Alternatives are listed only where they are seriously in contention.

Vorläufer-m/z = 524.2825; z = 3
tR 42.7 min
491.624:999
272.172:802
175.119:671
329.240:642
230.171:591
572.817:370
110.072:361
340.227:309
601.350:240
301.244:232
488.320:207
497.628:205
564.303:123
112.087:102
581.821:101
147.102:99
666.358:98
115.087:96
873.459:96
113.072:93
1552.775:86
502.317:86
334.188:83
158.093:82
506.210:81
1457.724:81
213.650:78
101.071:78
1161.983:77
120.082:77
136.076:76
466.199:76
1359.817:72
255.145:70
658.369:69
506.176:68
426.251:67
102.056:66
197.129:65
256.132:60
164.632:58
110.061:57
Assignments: {"175.12": "y1", "272.17": "y2", "329.24": "b1", "340.23": "b4 2+", "502.32": "b7 2+", "158.09": "y1-NH3", "255.15": "y2-NH3", "666.36": "y6-H3PO4", "572.82": "y10-H3PO4 2+", "601.35": "b9-H3PO4 2+", "301.24": "a1", "491.62": "p-H3PO4 3+", "197.13": "PV internal", "101.07": "Imm-Q", "102.06": "Imm-E", "112.09": "Imm-R-NH3", "230.17": "whole tag"}
Rank 1: (+229.16)-VPPRQPVES(+79.97)PR
How sure: confident
Elemental formula: C63[13C]4H113N19[15N]O21P; Calculated mass: 1569.8231 Da; Precursor mass error: +1.6 ppm; Matched intensity: 68%; Cleavages seen: 5 of 10; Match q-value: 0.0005; Species: Mus musculus; Order not fixed by the main ion series: P2-R4, Q5-V7, E8-S9

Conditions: This one is from Mus musculus. The sample: method: TMT labelled, phosphopeptide enrichment, LC-MS/MS. Peptides were produced with trypsin as the protease. The spectra were recorded with HCD fragmentation.